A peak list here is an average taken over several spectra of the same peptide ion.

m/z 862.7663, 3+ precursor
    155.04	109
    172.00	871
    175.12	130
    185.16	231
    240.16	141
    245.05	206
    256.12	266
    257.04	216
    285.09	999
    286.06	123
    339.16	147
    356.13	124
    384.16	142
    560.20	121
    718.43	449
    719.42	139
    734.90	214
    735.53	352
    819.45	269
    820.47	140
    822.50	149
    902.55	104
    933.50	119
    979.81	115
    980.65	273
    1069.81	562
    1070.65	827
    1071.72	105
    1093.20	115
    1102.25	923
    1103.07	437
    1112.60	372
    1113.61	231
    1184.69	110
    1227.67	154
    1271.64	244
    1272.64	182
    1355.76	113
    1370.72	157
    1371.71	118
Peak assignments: b2-NH3 = 155.04 | b2 = 172.00 | y1 = 175.12 | b3 = 285.09 | b4 = 384.16 | y6 = 718.43 | y6 isotope = 719.42 | y7 = 819.45 | y7 isotope = 820.47 | y14^2+ = 822.50 | y16^2+ = 979.81 | y9 = 1069.81 | y18-H2O^2+ = 1093.20 | y18^2+ = 1102.25 | y10 = 1184.69 | y11 = 1271.64 | y11 isotope = 1272.64 | y12 = 1370.72 | y12 isotope = 1371.71
Proposed peptide: GNLVPM[Oxidation]WEC[Carbamidomethyl]IVSDHLTPVLAYR [0.90] or GNLVPMW[Oxidation]EC[Carbamidomethyl]IVSDHLTPVLAYR [0.05]
Too few site-determining ions to place the modification firmly.
Molecular formula: C116H180N30O33S2
Share of listed intensity explained: 55%
Order not shown by the fragments: G1-N2, P5-M6, W7-E8, C9-I10, H14-L15, P17-Y21

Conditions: Source organism: Zea mays. Ion dissociation was performed by HCD. Low-resolution MS/MS; allow 0.5 m/z on fragment masses.